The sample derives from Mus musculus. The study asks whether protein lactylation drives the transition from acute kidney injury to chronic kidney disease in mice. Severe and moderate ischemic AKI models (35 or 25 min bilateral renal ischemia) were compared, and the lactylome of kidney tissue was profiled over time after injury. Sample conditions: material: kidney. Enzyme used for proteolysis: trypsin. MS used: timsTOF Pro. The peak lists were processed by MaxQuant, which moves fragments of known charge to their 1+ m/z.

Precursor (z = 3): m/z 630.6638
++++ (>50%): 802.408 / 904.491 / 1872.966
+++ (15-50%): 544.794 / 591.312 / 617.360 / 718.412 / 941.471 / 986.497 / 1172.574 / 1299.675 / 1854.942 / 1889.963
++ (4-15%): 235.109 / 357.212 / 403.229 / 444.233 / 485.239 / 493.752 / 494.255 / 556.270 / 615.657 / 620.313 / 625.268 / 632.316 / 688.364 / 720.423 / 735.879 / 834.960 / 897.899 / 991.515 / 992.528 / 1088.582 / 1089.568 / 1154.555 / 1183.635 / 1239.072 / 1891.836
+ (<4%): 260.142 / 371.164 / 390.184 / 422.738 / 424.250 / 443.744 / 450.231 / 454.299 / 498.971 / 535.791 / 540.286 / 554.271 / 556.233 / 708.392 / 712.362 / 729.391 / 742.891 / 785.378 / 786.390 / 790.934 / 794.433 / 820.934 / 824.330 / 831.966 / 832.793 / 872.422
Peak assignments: 403.229 (y3), 617.360 (y4), 718.412 (y5), 904.491 (y6), 991.515 (y7), 1088.582 (y8), 544.794 (y8²⁺), 1299.675 (y10), 591.312 (b5), 688.364 (b6), 802.408 (b7), 450.231 (b8²⁺), 986.497 (b9), 493.752 (b9²⁺), 1172.574 (b10), 443.744 (y6-H2O²⁺), 444.233 (y6-NH3²⁺), 535.791 (y8-H2O²⁺), 872.422 (y14-H2O²⁺), 785.378 (b7-NH3), 485.239 (b9-NH3²⁺), 1154.555 (b10-H2O), 735.879 (b12-NH3²⁺), 235.109 (internal YA), 494.255 (b9²⁺ 13C)
Call: KDYALPNPSWTK[hydroxyisobutyryl]DLR
Confidence: 90%
Modifications: hydroxyisobutyrylation on K12
Monoisotopic mass: 1888.9683 Da
Error: +0.7 ppm
Share of listed intensity explained: 56%
Precursor neutral mass: 1888.970 Da
Residues the ladder does not order: K1-L5, D13-R15